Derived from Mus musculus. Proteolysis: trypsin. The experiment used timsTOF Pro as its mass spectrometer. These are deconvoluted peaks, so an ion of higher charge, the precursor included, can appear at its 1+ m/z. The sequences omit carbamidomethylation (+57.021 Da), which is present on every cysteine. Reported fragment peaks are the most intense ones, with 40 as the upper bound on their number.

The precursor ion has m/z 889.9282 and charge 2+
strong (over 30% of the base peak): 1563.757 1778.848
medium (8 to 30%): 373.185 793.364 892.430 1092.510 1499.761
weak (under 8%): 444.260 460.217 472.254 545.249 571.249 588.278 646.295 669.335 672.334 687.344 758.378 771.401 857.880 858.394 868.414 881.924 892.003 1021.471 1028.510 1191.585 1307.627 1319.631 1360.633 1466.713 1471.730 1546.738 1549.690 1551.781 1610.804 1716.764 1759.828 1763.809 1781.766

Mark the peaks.
- 373.185: int QPF
- 460.217: b4
- 472.254: int PFQV
- 545.249: y5
- 571.249: b5-NH3
- 588.278: b5
- 646.295: y6
- 669.335: b6-H2O
- 672.334: int PFQVAE
- 687.344: b6
- 758.378: b7
- 793.364: y7
- 892.430: y8
- 1021.471: y9
- 1028.510: y10-CH4SO
- 1092.510: y10
- 1191.585: y11
- 1319.631: y12
- 1466.713: y13
- 1499.761: y14-CH4SO
- 1546.738: y14-NH3
- 1563.757: y14
- 1778.848: parent

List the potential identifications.
* SQPFQVAEVFTGHM[Oxidation]GK: 99%

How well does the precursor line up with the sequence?
Calculation gives m/z 889.9302, hence an error of -2.2 ppm.